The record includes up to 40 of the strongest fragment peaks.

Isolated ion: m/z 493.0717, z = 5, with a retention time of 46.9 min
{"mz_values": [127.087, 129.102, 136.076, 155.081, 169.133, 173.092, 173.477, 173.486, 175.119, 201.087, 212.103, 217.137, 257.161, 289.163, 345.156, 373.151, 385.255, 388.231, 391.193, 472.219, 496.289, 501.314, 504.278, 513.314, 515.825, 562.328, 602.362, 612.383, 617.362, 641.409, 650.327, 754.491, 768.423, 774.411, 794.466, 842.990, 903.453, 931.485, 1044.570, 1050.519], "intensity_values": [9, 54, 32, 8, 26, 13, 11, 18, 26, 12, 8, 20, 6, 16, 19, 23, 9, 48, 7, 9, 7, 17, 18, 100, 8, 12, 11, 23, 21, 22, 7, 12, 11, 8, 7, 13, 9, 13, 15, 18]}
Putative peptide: IMGPNYTPGKKEDLYLKPIQR, probability 90%
Chemical formula: C112H181N29O31S | Calculated monoisotopic mass: 2460.3199 Da | Error: +0.9 ppm | Explained intensity: 38% | Bonds covered: 7 of 20 | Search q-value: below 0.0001 | Order not shown by the fragments: I1-T7, G9-D13, L14-Y15, P18-Q20
Peaks accounted for:
  175.119 y1
  513.314 y4
  257.161 y4 2+
  641.409 y5
  754.491 y6
  515.825 y8 2+
  794.466 y13 2+
  842.990 y14 2+
  562.328 y14 3+
  496.289 y4-NH3
  650.327 b12-NH3 2+
  217.137 a2
  136.076 Imm-Y

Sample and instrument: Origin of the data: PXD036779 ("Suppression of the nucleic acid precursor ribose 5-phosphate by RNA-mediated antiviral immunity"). The sample was obtained from Homo sapiens. Conditions of this sample: strain: HEK293 (PKR suppressed); material: cells; time: 48 h after transfection; extract: GFP-Trap pull-down, tryptic digest. The digesting enzyme was trypsin. Measurements were performed with Orbitrap Fusion as the instrument.